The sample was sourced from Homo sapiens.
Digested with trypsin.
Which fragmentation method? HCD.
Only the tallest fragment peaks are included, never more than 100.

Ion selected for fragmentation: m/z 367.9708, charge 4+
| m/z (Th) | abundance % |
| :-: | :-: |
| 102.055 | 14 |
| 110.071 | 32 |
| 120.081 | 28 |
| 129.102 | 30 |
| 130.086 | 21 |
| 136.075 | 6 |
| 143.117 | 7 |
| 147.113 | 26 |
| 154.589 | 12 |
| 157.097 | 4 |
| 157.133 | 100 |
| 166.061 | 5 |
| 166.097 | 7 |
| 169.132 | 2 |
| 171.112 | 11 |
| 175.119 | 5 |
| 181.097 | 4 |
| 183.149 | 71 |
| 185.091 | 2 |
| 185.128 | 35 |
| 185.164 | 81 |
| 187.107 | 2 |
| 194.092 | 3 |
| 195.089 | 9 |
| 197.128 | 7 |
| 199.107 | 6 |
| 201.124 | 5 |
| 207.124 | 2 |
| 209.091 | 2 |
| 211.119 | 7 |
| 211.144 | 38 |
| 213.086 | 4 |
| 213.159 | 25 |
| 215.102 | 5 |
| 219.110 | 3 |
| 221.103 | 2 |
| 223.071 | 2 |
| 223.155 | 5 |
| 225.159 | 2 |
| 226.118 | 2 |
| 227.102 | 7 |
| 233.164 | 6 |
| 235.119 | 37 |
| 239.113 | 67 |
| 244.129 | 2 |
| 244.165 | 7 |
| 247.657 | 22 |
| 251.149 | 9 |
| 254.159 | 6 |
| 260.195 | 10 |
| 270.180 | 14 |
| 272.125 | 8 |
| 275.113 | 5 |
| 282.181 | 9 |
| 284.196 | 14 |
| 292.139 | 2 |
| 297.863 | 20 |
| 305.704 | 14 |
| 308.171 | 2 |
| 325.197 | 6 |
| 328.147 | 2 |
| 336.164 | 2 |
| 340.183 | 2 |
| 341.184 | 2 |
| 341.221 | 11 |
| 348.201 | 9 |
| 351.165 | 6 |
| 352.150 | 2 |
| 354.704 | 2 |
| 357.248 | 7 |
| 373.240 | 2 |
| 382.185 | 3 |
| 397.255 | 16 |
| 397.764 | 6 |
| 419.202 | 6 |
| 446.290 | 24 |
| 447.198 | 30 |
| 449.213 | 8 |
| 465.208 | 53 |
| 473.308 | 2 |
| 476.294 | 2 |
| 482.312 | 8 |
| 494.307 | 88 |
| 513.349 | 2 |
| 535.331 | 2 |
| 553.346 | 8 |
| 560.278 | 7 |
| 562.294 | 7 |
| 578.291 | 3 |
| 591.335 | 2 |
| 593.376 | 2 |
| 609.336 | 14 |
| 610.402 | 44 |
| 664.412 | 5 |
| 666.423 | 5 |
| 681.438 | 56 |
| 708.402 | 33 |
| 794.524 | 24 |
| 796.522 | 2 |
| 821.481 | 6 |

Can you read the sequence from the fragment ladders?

The precursor sits at m/z 367.9708 with charge 4+, so the neutral mass is 1467.854 Da.

Reading from the C-terminal end, the y series starts at water plus a proton (19.018):
y1 147.113: +128.095 = K
y2 260.195: +113.082 = L/I
y3 357.248: +97.053 = P
y4 513.349: +156.101 = R
y5 610.402: +97.053 = P
y6 681.438: +71.036 = A
y7 794.524: +113.086 = L/I
Last y ion to MH+: 674.34 = a gap, left open

b ladder from the N-terminus, baseline proton = 1.007:
b2 239.113: +238.106 = a mass that would fit H + T
b3 336.164: +97.051 = P
b4 465.208: +129.044 = E
b5 578.291: +113.083 = L/I

Joining the ladders at b 578.291 and y 794.524: 97.05 = P

What the steps support is (238.106 Da)PELPLAPRPLK; they leave the rest open. Each L may be isoleucine.

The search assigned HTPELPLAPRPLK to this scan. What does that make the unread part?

HT accounts for the 238.106 gap (calc. 238.107).
The whole peptide comes to 1467.856 Da, against 1467.854 measured.

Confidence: very strong
Fragment assignments: Imm-E 102.055, Imm-H 110.071, y1-H2O+ 129.102, y1-NH3+ 130.086, y1+ 147.113, a2+ 211.119, b2-H2O+ 221.103, b2+ 239.113, y2+ 260.195, internal-PLA 282.181, y8+++ 297.863, y5++ 305.704, a3+ 308.171, internal-APR 325.197, internal-TPE 328.147, b3+ 336.164, internal-PEL 340.183, y6++ 341.221, y3+ 357.248, y7++ 397.764, y8++ 446.290, b4-H2O+ 447.198, b4+ 465.208, y4+ 513.349, internal-PLAPR 535.331, b5-H2O+ 560.278, b5+ 578.291, y5-NH3+ 593.376, y5+ 610.402, y6-NH3+ 664.412, y6+ 681.438, y7+ 794.524